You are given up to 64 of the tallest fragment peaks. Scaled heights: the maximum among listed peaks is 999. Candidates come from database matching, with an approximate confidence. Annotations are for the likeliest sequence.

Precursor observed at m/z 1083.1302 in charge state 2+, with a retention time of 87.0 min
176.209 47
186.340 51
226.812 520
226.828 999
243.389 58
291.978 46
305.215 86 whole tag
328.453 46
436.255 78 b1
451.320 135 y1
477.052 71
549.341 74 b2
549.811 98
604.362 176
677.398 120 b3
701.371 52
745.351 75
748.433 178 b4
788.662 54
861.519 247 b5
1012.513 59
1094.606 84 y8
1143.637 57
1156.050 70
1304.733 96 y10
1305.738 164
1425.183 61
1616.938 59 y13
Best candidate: [TMTpro]-MLQALPLIESGAADK[TMTpro]
How sure: near certain
Precursor mass error: +1.7 ppm; Explained intensity: 30%; Backbone bonds with an ion: 7 of 14; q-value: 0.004; Protein: Asparaginase (Bd2485, Q6MKB9); Taxon: Bdellovibrio bacteriovorus; Neutral mass: 2164.246 Da

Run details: organism=Bdellovibrio bacteriovorus HD100. Sample conditions: strain: HD100 and K-12 MG1655; material: cell pellet; genotype: wild type; medium: Ca/HEPES buffer. The protease used was trypsin. Spectra were acquired on Orbitrap Fusion Lumos.